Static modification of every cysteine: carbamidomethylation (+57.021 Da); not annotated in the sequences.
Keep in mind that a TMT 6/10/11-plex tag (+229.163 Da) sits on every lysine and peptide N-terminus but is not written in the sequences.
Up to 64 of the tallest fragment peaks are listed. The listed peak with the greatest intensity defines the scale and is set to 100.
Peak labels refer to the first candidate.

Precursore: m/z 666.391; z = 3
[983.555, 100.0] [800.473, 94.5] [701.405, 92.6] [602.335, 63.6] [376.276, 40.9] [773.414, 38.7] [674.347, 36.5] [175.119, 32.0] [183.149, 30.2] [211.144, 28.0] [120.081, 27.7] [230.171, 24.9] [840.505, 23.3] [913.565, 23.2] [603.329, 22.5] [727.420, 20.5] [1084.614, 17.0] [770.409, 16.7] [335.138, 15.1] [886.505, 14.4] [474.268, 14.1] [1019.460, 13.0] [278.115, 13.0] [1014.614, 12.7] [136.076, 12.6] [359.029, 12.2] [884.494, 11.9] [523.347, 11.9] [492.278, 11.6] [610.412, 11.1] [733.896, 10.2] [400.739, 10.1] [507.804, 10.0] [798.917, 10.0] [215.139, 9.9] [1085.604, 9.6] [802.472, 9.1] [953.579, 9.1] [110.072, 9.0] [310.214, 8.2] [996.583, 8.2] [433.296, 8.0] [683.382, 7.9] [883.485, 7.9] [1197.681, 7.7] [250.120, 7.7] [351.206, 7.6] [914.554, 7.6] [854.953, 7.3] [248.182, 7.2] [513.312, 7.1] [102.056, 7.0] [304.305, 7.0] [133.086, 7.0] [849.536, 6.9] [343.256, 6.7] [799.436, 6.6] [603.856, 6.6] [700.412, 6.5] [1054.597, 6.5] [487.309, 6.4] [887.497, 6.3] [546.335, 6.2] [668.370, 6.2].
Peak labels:
- Imm-E, 102.056
- y1, 175.119
- int. PL-CO, 183.149
- int. PL, 211.144
- int. LT, 215.139
- whole tag, 230.171
- int. PLV, 310.214
- y4, 474.268
- b3, 487.309
- y9(2+), 492.278
- b4, 602.335
- y6, 674.347
- b5, 701.405
- y7, 773.414
- b6, 800.473
- y8, 886.505
- b7, 913.565
- y9, 983.555
- b8, 1014.614
- y10, 1084.614
- y11, 1197.681
Proposed sequence: GTVDVVLTPLVAEALDR
Match confidence: 99%
Modified residues: only the fixed ones
Calculated monoisotopic mass: 1996.1407 Da
Share of listed intensity explained: 58%
Backbone bonds with an ion: 11 of 16
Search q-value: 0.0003
Residues whose order the peaks leave open: G1-V3, A12-E13, A14-D16

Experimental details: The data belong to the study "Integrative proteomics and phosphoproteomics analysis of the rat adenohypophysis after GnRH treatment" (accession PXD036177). Derived from Rattus norvegicus. Conditions of this sample: material: adenohypophysis; multiplexed conditions: negative control and GnRH (gonadorelin) treated. The digest was prepared with trypsin. Acquisition: HCD on Q Exactive HF.